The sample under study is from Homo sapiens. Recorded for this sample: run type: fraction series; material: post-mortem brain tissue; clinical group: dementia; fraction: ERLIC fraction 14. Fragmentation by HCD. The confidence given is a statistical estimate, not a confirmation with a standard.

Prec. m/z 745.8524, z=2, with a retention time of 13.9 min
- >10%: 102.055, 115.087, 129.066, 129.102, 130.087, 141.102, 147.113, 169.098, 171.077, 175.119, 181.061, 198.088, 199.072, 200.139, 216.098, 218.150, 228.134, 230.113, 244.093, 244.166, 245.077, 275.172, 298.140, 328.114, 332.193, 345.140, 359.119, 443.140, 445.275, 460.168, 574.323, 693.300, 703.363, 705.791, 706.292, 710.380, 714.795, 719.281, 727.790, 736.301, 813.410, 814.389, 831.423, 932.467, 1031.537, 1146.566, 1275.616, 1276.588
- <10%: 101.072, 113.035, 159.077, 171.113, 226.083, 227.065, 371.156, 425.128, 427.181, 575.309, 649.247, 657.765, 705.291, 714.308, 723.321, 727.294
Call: TNEDVTQEELGGAK
Posterior probability: 99%
Chemical formula: C60H99N17O27
From protein: Propionyl-CoA carboxylase beta chain, mitochondrial (PCCB, P05166)
Protein positions: 235-248
Protein's organism: Homo sapiens
Neutral mass: 1489.690 Da
Order taken from the database: T1-N2
Interpreted peaks:
101.072  Q immonium
102.055  E immonium
129.066  int(GA)
129.102  y1-H2O
130.087  y1-NH3
147.113  y1
171.113  int(LG)
198.088  b2-H2O
199.072  b2-NH3
200.139  y2-H2O
216.098  b2
218.150  y2
226.083  int(NE-H2O)
227.065  int(ED-H2O)
228.134  int(LGG)
230.113  int(TQ)
244.093  int(NE)
245.077  int(ED)
275.172  y3
328.114  b3-NH3
332.193  y4
345.140  b3
359.119  int(NED)
443.140  b4-NH3
445.275  y5
460.168  b4
574.323  y6
703.363  y7
813.410  y8-H2O
814.389  y8-NH3
831.423  y8
932.467  y9
1031.537  y10
1146.566  y11
1275.616  y12